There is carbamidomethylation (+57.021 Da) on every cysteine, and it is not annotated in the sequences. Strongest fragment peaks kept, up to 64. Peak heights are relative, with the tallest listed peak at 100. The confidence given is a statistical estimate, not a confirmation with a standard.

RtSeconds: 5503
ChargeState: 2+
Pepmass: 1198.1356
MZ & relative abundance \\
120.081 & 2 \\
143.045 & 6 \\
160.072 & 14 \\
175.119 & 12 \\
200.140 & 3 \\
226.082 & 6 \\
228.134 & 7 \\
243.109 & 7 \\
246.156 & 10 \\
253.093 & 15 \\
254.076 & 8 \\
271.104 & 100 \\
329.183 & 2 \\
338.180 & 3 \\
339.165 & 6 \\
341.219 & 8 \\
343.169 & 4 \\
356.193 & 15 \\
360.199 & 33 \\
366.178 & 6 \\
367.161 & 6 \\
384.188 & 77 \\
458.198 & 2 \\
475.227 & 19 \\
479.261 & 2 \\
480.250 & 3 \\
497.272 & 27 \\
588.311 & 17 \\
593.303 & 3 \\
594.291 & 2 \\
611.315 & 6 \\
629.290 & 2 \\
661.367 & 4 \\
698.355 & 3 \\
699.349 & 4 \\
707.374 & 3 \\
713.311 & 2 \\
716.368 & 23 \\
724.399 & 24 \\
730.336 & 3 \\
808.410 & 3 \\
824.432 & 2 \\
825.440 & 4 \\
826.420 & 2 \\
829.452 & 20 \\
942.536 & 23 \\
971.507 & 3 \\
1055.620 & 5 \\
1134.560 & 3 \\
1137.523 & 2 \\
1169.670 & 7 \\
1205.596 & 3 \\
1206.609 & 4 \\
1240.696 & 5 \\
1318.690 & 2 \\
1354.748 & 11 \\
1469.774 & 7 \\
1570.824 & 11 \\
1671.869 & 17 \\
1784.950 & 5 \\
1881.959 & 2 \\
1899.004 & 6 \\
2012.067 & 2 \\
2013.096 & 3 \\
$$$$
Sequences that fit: {"[+27.9949]-NQILNLTTDNANILLQIDNAR": "medium, 70%", "something unlisted": "very low, 30%"}
Ion assignments:
| m/z | ion |
|---|---|
| 143.045 | b1 |
| 175.119 | y1 |
| 200.140 | int(LN-CO) |
| 228.134 | int(LN) |
| 243.109 | a2 |
| 246.156 | y2 |
| 253.093 | b2-H2O |
| 254.076 | b2-NH3 |
| 271.104 | b2 |
| 329.183 | int(NLT) |
| 341.219 | int(ILN) |
| 343.169 | y3-NH3 |
| 356.193 | a3 |
| 360.199 | y3 |
| 366.178 | b3-H2O |
| 367.161 | b3-NH3 |
| 384.188 | b3 |
| 458.198 | y4-NH3 |
| 475.227 | y4 |
| 479.261 | b4-H2O |
| 480.250 | b4-NH3 |
| 497.272 | b4 |
| 588.311 | y5 |
| 593.303 | b5-H2O |
| 594.291 | b5-NH3 |
| 611.315 | b5 |
| 698.355 | y6-H2O |
| 699.349 | y6-NH3 |
| 707.374 | b6-NH3 |
| 716.368 | y6 |
| 724.399 | b6 |
| 825.440 | b7 |
| 829.452 | y7 |
| 942.536 | y8 |
| 1055.620 | y9 |
| 1169.670 | y10 |
| 1240.696 | y11 |
| 1354.748 | y12 |
| 1469.774 | y13 |
| 1570.824 | y14 |
| 1671.869 | y15 |
| 1784.950 | y16 |
| 1881.959 | y17-NH3 |
| 1899.004 | y17 |
| 2012.067 | y18 |

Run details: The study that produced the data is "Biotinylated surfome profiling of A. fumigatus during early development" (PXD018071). The sample originates from Aspergillus fumigatus CEA10. Conditions of this sample: strain: CEA10; extract: SDS buffer extract. Digestion: trypsin. The mass spectrometer used for acquisition was Q Exactive HF.